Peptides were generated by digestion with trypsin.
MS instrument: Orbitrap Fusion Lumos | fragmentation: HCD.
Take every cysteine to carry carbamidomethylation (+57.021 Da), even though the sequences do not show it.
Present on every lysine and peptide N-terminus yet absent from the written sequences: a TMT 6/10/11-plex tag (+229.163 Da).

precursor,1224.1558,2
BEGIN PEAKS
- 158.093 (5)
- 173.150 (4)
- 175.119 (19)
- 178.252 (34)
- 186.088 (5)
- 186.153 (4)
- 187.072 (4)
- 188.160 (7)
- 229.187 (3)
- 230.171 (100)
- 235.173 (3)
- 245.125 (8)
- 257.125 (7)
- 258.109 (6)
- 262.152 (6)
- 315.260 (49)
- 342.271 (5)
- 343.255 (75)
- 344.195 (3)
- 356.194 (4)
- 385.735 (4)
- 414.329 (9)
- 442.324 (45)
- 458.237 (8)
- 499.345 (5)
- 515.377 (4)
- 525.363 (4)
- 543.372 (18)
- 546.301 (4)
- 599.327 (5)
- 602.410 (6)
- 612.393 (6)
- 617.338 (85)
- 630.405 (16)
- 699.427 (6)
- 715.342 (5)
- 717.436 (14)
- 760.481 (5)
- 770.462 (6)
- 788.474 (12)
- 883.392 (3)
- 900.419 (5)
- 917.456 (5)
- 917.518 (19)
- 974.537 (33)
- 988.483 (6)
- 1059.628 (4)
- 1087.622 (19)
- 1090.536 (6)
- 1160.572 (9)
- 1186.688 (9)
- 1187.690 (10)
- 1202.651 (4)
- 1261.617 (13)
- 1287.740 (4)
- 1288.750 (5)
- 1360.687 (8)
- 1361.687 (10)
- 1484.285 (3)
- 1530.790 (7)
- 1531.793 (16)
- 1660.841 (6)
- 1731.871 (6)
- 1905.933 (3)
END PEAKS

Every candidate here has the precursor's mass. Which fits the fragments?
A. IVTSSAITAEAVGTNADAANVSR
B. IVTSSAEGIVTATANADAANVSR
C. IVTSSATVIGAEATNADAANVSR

Choose B, IVTSSAEGIVTATANADAANVSR. The number of matched b and y ions is 11 for A, 20 for B and 11 for C.

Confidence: high
Peak assignments: 158.09 (y1-17), 175.12 (y1), 186.09 (internal AN), 187.07 (internal EG), 230.17 (whole tag), 245.13 (y2-17), 257.13 (internal ANA), 258.11 (internal AEG), 262.15 (y2), 315.26 (a1), 343.26 (b1), 344.20 (y3-17), 356.19 (internal AANV), 414.33 (a2), 442.32 (b2), 458.24 (y4-17), 515.38 (a3), 525.36 (b3-18), 543.37 (b3), 546.30 (y5), 599.33 (y6-18), 602.41 (a4), 612.39 (b4-18), 617.34 (y6), 630.41 (b4), 699.43 (b5-18), 715.34 (y7-17), 717.44 (b5), 760.48 (a6), 770.46 (b6-18), 788.47 (b6), 900.42 (y9-17), 917.52 (b7), 974.54 (b8), 988.48 (y10), 1059.63 (a9), 1087.62 (b9), 1160.57 (y12), 1186.69 (b10), 1187.69 (b10 isotope), 1261.62 (y13), 1287.74 (b11), 1288.75 (b11 isotope), 1360.69 (y14), 1361.69 (y14 isotope), 1530.79 (y16)